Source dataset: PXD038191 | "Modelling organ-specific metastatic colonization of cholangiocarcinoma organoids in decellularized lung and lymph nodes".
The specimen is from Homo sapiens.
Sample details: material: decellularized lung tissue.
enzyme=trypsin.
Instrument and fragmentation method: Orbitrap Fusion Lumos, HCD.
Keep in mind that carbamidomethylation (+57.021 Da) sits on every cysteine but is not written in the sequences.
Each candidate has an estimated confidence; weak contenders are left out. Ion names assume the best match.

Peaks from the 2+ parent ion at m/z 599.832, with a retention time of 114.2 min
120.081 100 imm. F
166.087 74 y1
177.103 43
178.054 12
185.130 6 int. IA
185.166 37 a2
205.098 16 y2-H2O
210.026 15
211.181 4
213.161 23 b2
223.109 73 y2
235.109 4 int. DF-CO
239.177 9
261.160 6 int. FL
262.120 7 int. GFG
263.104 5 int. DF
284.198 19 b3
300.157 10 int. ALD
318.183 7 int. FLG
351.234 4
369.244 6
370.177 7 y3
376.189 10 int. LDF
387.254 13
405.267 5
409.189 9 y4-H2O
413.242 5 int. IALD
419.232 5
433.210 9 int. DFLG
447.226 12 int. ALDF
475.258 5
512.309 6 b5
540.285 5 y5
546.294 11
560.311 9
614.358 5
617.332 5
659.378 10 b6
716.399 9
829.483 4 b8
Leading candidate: VIALDFLGFGF (confidence 0.99)
PTMs: none
Share of listed intensity explained: 74%
Bond coverage: 7 of 10
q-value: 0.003
Protein match: Mesoderm-specific transcript homolog protein (MEST, Q5EB52)
Protein positions: 99-109
Neutral mass: 1197.649 Da
Cleavage: one end was not made by the enzyme
Stretches of unproven order: V1-I2, L4-D5, L7-G8